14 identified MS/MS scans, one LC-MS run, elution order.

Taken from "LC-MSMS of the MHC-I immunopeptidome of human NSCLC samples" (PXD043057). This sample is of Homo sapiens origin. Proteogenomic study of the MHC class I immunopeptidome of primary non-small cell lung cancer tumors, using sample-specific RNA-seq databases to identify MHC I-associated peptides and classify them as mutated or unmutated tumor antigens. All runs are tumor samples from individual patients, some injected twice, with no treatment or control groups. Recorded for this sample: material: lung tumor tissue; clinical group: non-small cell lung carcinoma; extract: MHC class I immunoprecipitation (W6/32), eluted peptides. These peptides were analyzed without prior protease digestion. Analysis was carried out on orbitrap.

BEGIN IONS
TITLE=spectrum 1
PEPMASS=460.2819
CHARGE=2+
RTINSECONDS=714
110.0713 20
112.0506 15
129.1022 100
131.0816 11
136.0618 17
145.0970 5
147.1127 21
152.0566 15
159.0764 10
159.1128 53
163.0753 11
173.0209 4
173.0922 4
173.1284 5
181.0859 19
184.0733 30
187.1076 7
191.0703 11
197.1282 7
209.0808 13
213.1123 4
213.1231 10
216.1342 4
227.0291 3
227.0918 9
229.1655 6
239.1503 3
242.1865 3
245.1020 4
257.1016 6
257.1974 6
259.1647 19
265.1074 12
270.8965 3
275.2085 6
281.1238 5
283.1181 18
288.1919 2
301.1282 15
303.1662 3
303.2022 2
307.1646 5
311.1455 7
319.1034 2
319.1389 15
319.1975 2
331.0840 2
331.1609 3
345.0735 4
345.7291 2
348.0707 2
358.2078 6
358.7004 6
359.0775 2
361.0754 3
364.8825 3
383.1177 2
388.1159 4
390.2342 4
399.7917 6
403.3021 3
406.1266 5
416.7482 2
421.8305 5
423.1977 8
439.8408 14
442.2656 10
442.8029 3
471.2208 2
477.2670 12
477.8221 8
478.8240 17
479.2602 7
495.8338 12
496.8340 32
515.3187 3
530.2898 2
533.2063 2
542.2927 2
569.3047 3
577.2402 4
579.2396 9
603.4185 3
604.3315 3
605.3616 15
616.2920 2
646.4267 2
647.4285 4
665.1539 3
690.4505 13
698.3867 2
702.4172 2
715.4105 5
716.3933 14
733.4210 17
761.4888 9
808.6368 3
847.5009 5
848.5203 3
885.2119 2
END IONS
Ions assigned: y1 +K = 147.1127, y2 +K = 275.2085, y3 +K = 403.3021, y5 +SL = 603.4185, y6 +S = 690.4505, y6^2 = 345.7291, y7 +A = 761.4888, y8 +S = 848.5203, b2 +AS = 159.0764, y1-H2O = 129.1022, y2-H2O = 257.1974, a2 = 131.0816
Assignment: ASASSLKKK 90%
Modified residues: none
Apparently also in the isolation window: SVQKSSGVK, charge 2, m/z 460.26; its peaks: b2 = 187.1076, y3 = 303.2022, y4 = 390.2342, y5 = 477.2670, b5 = 530.2898, y6 = 605.3616, y7 = 733.4210

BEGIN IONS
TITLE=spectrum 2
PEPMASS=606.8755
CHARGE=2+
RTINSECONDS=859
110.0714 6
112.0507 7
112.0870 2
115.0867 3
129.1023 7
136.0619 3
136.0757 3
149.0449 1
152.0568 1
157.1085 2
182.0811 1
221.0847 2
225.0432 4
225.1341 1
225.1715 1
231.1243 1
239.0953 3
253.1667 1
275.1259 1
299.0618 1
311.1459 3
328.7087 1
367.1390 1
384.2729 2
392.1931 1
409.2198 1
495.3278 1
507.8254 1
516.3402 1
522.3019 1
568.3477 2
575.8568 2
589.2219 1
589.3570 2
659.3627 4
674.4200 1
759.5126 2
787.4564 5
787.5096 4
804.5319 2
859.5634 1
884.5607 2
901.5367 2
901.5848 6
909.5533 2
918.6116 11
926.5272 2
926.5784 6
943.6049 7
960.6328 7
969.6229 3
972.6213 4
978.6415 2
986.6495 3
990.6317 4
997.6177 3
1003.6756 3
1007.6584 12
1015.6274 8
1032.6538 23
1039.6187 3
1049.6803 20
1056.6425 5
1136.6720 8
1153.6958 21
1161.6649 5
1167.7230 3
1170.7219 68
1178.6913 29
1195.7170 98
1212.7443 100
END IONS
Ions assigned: y1 +Y = 182.0811, y3 +RA = 409.2198, y4 +L = 522.3019, y5 +H = 659.3627, y6 +K = 787.4564, y8 +LR = 1056.6425, b6 = 804.5319, b7 +R = 960.6328, b8^2 +A = 516.3402, y3-NH3 = 392.1931, y7-NH3 = 926.5272, y8-NH3 = 1039.6187, b2-NH3 = 253.1667, b5-NH3 = 674.4200, b6-NH3 = 787.5096, b7-NH3 = 943.6049, b8-NH3^2 = 507.8254, precursor = 1212.7443, Imm-H = 110.0714, Imm-R-NH3 = 112.0870, Imm-Y = 136.0757
Assignment: RLRKHLRAY 90%
Modified residues: none

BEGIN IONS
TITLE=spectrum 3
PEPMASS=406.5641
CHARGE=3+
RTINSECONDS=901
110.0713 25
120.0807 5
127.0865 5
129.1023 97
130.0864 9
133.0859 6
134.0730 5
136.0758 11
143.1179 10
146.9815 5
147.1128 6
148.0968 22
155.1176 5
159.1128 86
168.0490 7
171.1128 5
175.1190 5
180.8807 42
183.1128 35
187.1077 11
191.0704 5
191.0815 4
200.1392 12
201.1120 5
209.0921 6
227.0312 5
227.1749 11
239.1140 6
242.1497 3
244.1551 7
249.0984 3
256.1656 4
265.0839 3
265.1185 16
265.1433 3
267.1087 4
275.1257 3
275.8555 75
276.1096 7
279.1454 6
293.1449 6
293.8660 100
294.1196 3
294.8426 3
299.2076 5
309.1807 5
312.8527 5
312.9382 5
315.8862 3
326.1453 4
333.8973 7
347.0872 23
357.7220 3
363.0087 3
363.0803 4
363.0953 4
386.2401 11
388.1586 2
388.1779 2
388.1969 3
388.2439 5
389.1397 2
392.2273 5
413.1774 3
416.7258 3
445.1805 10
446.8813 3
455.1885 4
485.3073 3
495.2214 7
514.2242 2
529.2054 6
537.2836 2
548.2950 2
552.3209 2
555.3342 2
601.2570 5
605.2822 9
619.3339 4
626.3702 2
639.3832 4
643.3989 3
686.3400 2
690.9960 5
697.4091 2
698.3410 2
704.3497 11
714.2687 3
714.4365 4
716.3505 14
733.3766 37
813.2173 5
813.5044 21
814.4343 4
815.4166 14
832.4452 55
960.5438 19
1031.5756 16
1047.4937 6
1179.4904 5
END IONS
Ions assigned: y1 +K = 147.1128, y4 +RMN = 548.2950, y5 +A = 619.3339, y6 +N = 733.3766, y7 +V = 832.4452, y7^2 = 416.7258, y8 +K = 960.5438, y9 +A = 1031.5756, b2 +SV = 187.1077, b4 +AK = 386.2401, b5 +V = 485.3073, y1-H2O = 129.1023, y1-NH3 = 130.0864, y6-NH3 = 716.3505, y7-NH3 = 815.4166, a2 = 159.1128, int(VAK) = 299.2076
Assignment: SVAKVNARMNK 99%
Modified residues: none

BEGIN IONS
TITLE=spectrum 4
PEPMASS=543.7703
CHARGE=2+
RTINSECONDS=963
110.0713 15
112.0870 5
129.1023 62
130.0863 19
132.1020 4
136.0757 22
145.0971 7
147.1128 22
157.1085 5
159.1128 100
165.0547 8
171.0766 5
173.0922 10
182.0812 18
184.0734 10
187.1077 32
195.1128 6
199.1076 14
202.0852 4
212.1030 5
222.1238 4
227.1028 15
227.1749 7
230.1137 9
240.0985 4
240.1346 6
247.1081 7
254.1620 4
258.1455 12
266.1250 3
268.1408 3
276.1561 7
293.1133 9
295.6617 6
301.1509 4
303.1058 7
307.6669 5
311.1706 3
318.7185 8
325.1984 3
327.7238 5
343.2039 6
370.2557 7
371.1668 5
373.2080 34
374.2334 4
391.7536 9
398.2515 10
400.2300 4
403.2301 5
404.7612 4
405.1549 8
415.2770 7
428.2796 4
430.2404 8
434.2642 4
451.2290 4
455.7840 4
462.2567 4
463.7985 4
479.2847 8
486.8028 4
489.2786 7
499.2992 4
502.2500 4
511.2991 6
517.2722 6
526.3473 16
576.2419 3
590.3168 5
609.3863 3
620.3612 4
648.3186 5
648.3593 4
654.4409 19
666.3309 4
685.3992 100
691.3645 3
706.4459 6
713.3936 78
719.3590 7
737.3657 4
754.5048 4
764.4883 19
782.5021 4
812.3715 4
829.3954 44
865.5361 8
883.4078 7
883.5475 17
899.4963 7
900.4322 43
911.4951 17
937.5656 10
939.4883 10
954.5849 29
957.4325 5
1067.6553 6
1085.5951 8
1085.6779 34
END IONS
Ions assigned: y1 +Y = 182.0812, y4 +HQE = 576.2419, y6 +PR = 829.3954, y7 +A = 900.4322, b2 +SV = 187.1077, b3 +A = 258.1455, b5 +PR = 511.2991, b6 +H = 648.3593, y2-H2O = 293.1133, y6-NH3 = 812.3715, y7-NH3 = 883.4078, b3-H2O = 240.1346, a2 = 159.1128, a6 = 620.3612, int(APR) = 325.1984, int(APRH) = 462.2567, int(PRHQE) = 648.3186, Imm-H = 110.0713, Imm-R-NH3 = 112.0870, Imm-Y = 136.0757
Assignment: SVAPRHQEY 99%
Modified residues: none
Apparently also in the isolation window: SVSRSPVPEK, charge 2, m/z 543.30; its peaks: y1 = 147.1128, y2 = 276.1561, y3 = 373.2080, b4 = 430.2404, b5 = 517.2722, b7 = 713.3936, y8 = 899.4963, b9 = 939.4883

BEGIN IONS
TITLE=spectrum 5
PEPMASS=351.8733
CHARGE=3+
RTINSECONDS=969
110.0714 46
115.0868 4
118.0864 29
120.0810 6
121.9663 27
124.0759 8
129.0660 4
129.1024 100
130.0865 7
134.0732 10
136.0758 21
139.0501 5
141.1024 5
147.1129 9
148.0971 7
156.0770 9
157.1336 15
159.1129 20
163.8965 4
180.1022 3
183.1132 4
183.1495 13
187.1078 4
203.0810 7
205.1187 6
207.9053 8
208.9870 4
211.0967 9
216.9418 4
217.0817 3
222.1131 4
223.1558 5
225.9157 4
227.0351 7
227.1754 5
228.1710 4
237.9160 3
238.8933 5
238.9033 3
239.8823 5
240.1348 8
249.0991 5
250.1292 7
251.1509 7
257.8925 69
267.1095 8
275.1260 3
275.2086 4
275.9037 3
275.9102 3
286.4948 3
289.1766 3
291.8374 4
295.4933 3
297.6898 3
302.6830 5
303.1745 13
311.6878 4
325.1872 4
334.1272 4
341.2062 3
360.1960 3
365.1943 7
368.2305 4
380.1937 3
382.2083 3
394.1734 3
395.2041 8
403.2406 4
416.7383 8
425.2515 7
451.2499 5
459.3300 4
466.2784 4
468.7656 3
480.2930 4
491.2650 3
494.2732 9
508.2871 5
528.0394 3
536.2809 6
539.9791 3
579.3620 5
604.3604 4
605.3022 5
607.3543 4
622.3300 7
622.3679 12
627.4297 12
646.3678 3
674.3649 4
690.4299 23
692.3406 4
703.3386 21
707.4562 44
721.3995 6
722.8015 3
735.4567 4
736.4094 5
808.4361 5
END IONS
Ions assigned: y1 +V = 118.0864, y2 +S = 205.1187, b2 +KV = 228.1710, b5 +KEH = 622.3679, b5^2 = 311.6878, b6 +I = 735.4567, b6^2 = 368.2305, b7^2 +N = 425.2515, b8^2 +S = 468.7656, y2-H2O = 187.1078, y7-H2O = 808.4361, b5-H2O = 604.3604, b5-H2O^2 = 302.6830, b5-NH3^2 = 303.1745, b7-NH3^2 = 416.7383, a6 = 707.4562, Imm-H = 110.0714
Assignment: KVKEHINSV 99%
Modified residues: none

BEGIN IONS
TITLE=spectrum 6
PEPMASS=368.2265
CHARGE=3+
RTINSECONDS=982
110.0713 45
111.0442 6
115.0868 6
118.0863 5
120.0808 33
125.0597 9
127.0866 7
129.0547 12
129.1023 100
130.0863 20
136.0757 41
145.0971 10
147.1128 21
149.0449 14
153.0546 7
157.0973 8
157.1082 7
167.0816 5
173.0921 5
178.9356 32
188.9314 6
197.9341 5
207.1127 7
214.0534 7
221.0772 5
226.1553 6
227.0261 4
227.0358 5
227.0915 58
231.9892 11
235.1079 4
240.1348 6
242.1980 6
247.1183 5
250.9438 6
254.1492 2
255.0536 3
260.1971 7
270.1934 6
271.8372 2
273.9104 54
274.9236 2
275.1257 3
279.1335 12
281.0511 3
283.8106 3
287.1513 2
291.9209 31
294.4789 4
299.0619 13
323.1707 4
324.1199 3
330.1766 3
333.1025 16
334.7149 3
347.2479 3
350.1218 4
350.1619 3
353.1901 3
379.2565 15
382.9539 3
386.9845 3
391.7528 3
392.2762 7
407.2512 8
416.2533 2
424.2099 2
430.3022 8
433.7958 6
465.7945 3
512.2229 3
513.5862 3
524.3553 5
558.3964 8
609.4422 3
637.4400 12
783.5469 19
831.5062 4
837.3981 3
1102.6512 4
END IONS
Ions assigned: y1 +K = 147.1128, y2 +L = 260.1971, y4 +GI = 430.3022, y5 +K = 558.3964, y7 +PK = 783.5469, y7^2 = 392.2762, y8^2 +M[+15.9949] = 465.7945, b2 +AT = 173.0921, y1-H2O = 129.1023, y1-NH3 = 130.0863, y8-CH4SO^2 = 433.7958, a2 = 145.0971
Assignment: ATM[+15.9949]PKKGILK 90%
Modified residues: oxidation on M3

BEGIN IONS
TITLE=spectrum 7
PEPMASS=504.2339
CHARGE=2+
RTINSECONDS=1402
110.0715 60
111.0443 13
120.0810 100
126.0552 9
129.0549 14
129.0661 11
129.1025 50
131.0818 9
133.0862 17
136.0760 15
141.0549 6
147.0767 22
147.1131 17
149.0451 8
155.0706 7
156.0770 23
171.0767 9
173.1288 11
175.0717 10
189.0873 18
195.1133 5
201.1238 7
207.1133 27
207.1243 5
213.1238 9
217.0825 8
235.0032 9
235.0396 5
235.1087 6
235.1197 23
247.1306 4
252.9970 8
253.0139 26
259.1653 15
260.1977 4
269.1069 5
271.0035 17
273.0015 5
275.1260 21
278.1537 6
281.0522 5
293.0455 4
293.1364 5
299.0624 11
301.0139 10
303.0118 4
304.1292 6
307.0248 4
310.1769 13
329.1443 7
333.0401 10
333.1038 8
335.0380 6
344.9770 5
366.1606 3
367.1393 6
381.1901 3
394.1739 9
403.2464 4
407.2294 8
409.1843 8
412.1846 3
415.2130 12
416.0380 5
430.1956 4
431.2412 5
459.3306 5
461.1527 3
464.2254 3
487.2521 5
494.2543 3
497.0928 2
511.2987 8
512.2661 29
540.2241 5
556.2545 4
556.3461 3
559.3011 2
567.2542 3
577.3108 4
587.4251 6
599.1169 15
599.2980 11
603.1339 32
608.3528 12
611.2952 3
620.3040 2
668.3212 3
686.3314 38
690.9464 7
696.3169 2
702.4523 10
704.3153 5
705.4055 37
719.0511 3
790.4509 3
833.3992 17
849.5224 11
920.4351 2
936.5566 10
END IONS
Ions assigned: y1 +K = 147.1131, y2 +M = 278.1537, y3 +H = 415.2130, y4 +P = 512.2661, y5 +S = 599.2980, y6 +S = 686.3314, y7 +F = 833.3992, y8 +S = 920.4351, b2 +SS = 175.0717, y1-H2O = 129.1025, y4-H2O = 494.2543, y6-H2O = 668.3212, b3-H2O = 304.1292, a2 = 147.0767, int(PHM) = 366.1606, int(SSPH) = 409.1843, Imm-H = 110.0715, Imm-F = 120.0810
Assignment: SSFSSPHMK 99%
Modified residues: none

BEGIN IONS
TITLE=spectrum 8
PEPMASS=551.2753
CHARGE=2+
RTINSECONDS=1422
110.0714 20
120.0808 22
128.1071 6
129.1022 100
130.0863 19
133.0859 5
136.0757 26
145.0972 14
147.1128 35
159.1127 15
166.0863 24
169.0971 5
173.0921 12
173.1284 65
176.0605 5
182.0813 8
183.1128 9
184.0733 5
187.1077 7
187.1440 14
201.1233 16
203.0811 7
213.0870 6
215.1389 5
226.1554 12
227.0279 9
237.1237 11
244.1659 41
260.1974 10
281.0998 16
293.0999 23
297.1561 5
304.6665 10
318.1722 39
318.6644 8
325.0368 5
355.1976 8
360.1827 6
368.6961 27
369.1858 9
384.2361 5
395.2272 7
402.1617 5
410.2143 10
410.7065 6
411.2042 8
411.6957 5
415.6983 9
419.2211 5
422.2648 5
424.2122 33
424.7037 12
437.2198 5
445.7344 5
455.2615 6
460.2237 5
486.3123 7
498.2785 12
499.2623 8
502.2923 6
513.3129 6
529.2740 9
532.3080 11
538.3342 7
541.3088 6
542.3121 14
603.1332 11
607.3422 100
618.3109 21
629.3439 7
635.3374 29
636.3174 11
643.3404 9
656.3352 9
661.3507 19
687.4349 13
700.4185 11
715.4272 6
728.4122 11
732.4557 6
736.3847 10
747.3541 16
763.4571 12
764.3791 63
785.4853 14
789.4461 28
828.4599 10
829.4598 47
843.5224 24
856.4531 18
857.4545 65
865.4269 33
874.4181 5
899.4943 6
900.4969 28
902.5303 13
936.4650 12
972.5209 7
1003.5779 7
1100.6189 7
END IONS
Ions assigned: y1 +F = 166.0863, y2 +A = 237.1237, y7 = 874.4181, b3 +VQR = 384.2361, b4 +N = 498.2785, b5 +H = 635.3374, b5^2 = 318.1722, b6 +E = 764.3791, b7 +T = 865.4269, b8 +A = 936.4650, b5-NH3 = 618.3109, b6-NH3 = 747.3541, b7-H2O^2 = 424.2122, b7-NH3^2 = 424.7037, b8-NH3^2 = 460.2237, a5 = 607.3422, a6 = 736.3847, Imm-H = 110.0714, Imm-F = 120.0808
Assignment: VQRNHETAF 99%
Modified residues: none
Apparently also in the isolation window: VTIKEGSQLK, charge 2, m/z 551.83; its peaks: y1 = 147.1128, b2 = 201.1233, y2 = 260.1974, y5 = 532.3080, y6 = 661.3507, y7 = 789.4461, y8 = 902.5303, y9 = 1003.5779

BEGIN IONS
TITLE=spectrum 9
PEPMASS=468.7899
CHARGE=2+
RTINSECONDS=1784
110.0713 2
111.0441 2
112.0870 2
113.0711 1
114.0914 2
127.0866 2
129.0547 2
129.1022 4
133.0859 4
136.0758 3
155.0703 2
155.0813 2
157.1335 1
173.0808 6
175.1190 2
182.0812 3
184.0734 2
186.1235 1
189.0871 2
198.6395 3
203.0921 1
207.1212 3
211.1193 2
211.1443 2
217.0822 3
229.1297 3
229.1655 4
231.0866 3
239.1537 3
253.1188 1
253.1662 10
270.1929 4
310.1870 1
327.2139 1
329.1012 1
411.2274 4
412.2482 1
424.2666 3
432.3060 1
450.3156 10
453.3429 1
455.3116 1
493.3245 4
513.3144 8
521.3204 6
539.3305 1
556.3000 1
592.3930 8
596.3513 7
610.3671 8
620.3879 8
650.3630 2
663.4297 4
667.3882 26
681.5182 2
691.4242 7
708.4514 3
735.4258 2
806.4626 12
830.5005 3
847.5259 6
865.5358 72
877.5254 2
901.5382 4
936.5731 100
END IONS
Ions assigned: y5 = 513.3144, y6 +P = 610.3671, y7 +G = 667.3882, y8^2 +R = 412.2482, b2 +LR = 270.1929, b3 +G = 327.2139, b4 +P = 424.2666, b5 +P = 521.3204, b6 +V = 620.3879, b7 +A = 691.4242, b8 +R = 847.5259, y2-NH3 = 229.1297, y7-NH3 = 650.3630, y8-NH3 = 806.4626, b2-NH3 = 253.1662, b3-NH3 = 310.1870, b8-NH3 = 830.5005, a5 = 493.3245, a6 = 592.3930, a7 = 663.4297, precursor = 936.5731, Imm-R-NH3 = 112.0870
Assignment: LRGPPVARA 99%
Modified residues: none

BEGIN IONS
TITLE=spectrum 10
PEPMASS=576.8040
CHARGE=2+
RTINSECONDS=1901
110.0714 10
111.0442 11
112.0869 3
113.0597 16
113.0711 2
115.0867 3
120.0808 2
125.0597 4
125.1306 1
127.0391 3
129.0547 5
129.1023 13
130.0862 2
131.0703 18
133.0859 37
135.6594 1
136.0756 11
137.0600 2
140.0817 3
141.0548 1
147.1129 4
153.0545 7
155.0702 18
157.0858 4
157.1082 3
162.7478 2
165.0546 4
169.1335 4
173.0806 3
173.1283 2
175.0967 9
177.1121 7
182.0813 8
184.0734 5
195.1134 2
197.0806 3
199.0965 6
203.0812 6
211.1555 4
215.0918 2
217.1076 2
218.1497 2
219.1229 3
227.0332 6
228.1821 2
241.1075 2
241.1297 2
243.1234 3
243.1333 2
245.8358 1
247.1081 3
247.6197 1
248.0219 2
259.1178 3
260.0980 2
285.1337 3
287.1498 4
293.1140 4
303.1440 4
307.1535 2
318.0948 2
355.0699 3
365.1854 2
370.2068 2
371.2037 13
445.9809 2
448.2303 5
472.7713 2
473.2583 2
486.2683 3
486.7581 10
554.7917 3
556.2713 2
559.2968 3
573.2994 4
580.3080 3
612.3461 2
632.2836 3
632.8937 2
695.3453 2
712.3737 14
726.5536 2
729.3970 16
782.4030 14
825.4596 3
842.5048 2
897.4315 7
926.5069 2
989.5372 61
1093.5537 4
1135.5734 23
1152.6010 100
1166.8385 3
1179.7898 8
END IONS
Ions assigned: y1 +Y = 182.0813, y4 +RIE = 580.3080, y6 +TT = 782.4030, y7 +D = 897.4315, b3 +RVD = 371.2037, b5 +TT = 573.2994, b5^2 = 287.1498, b6 +R = 729.3970, b8^2 +IE = 486.2683, y2-H2O = 293.1140, b5-NH3 = 556.2713, b6-NH3 = 712.3737, b7-NH3 = 825.4596, a2 = 228.1821, precursor = 1152.6010, Imm-R-NH3 = 112.0869, Imm-Y = 136.0756
Assignment: RVDTTRIEY 99%
Modified residues: none

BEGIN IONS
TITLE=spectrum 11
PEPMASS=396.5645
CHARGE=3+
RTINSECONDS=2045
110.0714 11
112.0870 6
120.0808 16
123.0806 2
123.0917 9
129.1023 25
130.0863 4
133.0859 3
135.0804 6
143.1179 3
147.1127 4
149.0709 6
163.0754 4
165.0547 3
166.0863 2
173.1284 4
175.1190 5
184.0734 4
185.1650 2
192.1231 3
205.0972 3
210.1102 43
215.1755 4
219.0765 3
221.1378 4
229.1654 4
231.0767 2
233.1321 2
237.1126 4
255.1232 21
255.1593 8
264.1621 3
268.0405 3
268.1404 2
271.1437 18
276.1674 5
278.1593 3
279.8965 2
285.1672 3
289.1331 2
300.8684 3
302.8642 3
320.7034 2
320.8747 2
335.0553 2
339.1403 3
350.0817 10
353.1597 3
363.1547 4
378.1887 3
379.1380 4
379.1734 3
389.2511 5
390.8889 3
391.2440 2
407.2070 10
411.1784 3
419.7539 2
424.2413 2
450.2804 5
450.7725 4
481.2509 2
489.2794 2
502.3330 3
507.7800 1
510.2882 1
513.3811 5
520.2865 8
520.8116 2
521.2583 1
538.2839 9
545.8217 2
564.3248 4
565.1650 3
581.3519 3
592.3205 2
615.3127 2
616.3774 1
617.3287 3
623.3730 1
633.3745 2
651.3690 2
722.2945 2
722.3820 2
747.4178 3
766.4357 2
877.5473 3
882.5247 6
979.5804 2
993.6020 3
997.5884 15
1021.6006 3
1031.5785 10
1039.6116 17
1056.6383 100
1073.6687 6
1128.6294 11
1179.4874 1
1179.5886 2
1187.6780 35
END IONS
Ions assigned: y3 +TRM = 407.2070, y4 +L = 520.2865, y5 +L = 633.3745, y6 +N = 747.4178, y8 +QR = 1031.5785, b2 +RQ = 285.1672, b3^2 +R = 221.1378, b4^2 +N = 278.1593, b6^2 +LL = 391.2440, b7 +T = 882.5247, y2-NH3 = 289.1331, y8-NH3^2 = 507.7800, b2-NH3 = 268.1404, b3-NH3 = 424.2413, b4-NH3 = 538.2839, b5-NH3 = 651.3690, b8-NH3 = 1021.6006, precursor-NH3^3 = 390.8889, precursor = 1187.6780, Imm-R-NH3 = 112.0870
Assignment: RQRNLLTRM 90%
Modified residues: none

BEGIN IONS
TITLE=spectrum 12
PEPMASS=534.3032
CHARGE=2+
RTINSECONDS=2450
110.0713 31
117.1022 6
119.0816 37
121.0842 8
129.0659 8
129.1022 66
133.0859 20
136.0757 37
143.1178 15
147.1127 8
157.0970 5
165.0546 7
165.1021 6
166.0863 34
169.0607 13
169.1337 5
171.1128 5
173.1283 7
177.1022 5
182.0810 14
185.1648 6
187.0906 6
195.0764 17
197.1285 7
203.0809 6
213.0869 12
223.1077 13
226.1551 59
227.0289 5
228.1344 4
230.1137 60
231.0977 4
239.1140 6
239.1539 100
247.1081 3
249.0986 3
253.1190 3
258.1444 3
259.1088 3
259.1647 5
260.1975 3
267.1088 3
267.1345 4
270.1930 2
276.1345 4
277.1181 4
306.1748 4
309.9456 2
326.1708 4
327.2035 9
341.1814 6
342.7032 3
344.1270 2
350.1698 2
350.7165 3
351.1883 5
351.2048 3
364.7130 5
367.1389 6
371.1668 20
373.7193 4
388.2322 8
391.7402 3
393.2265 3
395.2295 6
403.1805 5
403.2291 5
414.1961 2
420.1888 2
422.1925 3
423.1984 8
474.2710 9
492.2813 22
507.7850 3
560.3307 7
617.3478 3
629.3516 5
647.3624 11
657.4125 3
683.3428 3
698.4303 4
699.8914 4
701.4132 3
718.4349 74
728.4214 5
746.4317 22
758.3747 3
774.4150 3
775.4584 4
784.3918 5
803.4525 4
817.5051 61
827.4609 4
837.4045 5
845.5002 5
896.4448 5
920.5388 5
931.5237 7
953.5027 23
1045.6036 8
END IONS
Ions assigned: y1 +F = 166.0863, y2 +G = 223.1077, y8 = 920.5388, b2 +FQ = 276.1345, b4 +RK = 560.3307, b5 +S = 647.3624, b6 +V = 746.4317, b6^2 = 373.7193, b7 +V = 845.5002, b2-NH3 = 259.1088, b5-H2O = 629.3516, b6-H2O = 728.4214, b6-H2O^2 = 364.7130, a6 = 718.4349, a7 = 817.5051
Assignment: FQRKSVVGF 90%
Modified residues: none

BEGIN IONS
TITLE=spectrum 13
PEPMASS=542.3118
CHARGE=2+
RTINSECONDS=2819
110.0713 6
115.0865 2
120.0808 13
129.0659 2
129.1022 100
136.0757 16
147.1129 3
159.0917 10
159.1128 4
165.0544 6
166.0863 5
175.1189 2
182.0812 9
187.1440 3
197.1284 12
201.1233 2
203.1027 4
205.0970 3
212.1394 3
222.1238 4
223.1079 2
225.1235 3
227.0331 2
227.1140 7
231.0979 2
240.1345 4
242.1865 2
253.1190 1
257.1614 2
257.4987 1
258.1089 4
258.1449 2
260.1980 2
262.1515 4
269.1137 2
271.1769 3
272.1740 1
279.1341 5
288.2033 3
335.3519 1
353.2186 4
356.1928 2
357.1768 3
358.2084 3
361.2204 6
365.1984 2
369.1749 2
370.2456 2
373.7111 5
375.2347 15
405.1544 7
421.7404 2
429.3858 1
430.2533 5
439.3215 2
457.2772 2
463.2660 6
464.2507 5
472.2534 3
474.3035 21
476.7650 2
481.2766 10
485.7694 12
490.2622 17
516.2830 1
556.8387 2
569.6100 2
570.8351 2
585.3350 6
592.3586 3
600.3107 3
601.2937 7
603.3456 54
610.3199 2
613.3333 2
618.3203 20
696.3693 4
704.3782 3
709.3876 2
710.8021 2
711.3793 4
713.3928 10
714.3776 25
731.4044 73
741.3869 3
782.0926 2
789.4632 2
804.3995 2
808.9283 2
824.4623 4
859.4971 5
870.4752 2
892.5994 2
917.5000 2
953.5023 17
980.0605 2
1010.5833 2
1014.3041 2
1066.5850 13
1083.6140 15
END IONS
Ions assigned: y2 +RL = 288.2033, y3 +S = 375.2347, y4 +V = 474.3035, y5 +E = 603.3456, y6 +Q = 731.4044, y7 +K = 859.4971, y7^2 = 430.2533, b2 +[-17.0265]-QL = 225.1235, b3 +K = 353.2186, b4 +Q = 481.2766, b5 +E = 610.3199, b6 +V = 709.3876, b8^2 +SR = 476.7650, y2-NH3 = 271.1769, y3-NH3 = 358.2084, y4-NH3 = 457.2772, y5-H2O = 585.3350, y6-H2O = 713.3928, y6-NH3 = 714.3776, y7-NH3^2 = 421.7404, b4-H2O = 463.2660, b4-NH3 = 464.2507, a2 = 197.1284, precursor = 1083.6140, int(QEV) = 357.1768, int(LKQ) = 370.2456, int(EVSR) = 472.2534
Assignment: [-17.0265]-QLKQEVSRL 99%
Modified residues: cyclisation to pyroglutamate on the N-terminus

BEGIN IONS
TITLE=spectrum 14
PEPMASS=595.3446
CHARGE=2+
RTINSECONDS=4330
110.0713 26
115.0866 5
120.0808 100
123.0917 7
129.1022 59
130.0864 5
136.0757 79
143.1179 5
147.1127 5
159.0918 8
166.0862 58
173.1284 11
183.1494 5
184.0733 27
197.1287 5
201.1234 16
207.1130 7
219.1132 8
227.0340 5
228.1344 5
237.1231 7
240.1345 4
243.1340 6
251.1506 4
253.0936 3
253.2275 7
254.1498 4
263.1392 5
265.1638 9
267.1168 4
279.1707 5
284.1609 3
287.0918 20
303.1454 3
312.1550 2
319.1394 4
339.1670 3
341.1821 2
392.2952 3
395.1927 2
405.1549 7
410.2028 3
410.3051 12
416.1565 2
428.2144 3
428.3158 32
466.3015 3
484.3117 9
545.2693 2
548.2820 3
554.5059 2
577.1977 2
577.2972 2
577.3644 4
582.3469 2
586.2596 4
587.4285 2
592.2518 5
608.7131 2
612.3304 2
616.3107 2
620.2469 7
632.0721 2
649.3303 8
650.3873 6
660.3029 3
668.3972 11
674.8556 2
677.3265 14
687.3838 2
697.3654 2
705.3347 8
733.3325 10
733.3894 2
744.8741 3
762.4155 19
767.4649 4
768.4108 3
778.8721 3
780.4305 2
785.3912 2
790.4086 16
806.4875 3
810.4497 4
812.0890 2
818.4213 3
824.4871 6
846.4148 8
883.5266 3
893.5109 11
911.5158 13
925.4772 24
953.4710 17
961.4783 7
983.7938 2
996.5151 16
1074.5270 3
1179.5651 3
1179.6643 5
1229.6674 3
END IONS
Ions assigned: y1 +F = 166.0862, y2 +L = 279.1707, b4 = 484.3117, b6 +PS = 668.3972, b7 +V = 767.4649, b8 +G = 824.4871, b9 +S = 911.5158, b4-H2O = 466.3015, b6-H2O = 650.3873, b9-H2O = 893.5109, a9 = 883.5266, int(PSV) = 284.1609, int(PSVG) = 341.1821, int(PSVGS) = 428.2144, Imm-F = 120.0808
Assignment: KLLEPSVGSLF 99%
Modified residues: none
Apparently also in the isolation window: DIYRELYAF, charge 2, m/z 595.30; its peaks: y2 = 237.1231, b4 = 548.2820, b5 = 677.3265, b6 = 790.4086, b7 = 953.4710, y7 = 961.4783